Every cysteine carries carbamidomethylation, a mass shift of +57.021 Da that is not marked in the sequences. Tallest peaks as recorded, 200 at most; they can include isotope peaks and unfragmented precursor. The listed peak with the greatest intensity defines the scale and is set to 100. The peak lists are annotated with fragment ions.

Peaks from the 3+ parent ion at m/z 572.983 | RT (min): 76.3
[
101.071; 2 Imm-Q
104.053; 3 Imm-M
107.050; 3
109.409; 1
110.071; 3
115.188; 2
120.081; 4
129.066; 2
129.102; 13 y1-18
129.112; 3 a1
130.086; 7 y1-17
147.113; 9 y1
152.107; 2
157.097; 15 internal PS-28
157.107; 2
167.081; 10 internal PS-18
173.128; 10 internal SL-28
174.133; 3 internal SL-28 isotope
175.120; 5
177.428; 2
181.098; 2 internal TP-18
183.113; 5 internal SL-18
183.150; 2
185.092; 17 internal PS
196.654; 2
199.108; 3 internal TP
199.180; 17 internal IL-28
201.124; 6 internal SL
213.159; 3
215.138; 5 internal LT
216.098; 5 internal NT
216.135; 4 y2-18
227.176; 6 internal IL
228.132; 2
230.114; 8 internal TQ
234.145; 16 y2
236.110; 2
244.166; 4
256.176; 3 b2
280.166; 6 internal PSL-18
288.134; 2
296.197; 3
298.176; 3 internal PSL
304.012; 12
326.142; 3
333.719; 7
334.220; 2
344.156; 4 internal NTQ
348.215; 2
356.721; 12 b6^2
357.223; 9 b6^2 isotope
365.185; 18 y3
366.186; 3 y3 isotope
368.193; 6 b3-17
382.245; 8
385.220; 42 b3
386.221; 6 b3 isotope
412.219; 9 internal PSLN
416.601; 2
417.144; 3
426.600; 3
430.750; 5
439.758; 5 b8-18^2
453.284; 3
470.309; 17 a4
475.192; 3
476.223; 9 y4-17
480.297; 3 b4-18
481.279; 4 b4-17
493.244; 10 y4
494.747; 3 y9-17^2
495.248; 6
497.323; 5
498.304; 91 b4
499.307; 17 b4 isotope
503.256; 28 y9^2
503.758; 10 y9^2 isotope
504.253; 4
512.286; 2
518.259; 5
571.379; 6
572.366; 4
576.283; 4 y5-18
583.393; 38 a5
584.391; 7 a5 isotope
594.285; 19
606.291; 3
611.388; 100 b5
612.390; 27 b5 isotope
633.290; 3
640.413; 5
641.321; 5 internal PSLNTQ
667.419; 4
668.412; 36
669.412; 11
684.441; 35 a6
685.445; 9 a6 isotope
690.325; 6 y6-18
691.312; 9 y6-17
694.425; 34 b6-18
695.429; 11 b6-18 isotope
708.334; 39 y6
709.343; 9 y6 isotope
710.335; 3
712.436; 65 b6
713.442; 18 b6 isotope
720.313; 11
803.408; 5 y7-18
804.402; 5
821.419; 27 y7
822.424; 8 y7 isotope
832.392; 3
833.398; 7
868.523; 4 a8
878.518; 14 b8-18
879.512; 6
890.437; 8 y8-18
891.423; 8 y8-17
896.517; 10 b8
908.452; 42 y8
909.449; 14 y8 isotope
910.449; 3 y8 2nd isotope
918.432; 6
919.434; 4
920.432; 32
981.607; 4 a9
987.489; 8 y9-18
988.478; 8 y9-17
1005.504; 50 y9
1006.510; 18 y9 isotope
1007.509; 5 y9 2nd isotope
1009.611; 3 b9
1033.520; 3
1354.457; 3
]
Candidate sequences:
1. RVEILTPSLNTQMSK (99%)
PTMs: none
Chemical formula: C73H129N21O24S
Calculated monoisotopic mass: 1715.9240 Da
Matched intensity: 79%
Bond coverage: 12 of 14
Protein match: Polyphosphate kinase (ppk, A0AAI8MNP2)
Neutral mass: 1715.927 Da

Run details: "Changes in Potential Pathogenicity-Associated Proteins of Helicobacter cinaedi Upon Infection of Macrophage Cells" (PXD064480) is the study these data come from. Taxonomy: Helicobacter cinaedi CCUG 18818 = ATCC BAA-847. Proteolytic enzyme: trypsin. The experiment used Q Exactive HF as its mass spectrometer.